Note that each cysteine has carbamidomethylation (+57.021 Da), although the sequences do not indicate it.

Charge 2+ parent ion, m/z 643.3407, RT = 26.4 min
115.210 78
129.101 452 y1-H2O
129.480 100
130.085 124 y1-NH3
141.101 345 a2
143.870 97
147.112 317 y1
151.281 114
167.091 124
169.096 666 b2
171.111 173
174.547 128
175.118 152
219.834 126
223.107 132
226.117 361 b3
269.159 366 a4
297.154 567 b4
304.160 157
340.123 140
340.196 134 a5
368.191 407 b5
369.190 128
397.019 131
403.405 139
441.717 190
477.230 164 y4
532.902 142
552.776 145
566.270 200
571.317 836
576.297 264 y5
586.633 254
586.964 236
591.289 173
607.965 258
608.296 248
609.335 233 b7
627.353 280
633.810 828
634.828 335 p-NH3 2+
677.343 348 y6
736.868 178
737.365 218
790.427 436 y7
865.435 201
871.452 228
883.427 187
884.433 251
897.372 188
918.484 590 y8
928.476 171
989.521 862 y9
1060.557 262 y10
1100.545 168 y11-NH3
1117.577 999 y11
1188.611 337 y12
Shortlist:
1. PAGAAQLTVNSEK, probability 0.99
Mods: none | Formula: C54H92N16O20 | Bonds covered: 10 of 12 | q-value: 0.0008 | Species: Homo sapiens | Precursor neutral mass: 1284.667 Da | Order not shown by the fragments: N10-E12

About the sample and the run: The biological material was derived from Homo sapiens. Digestion enzyme: trypsin. The instrument was Orbitrap Fusion Lumos, and the fragmentation method was HCD.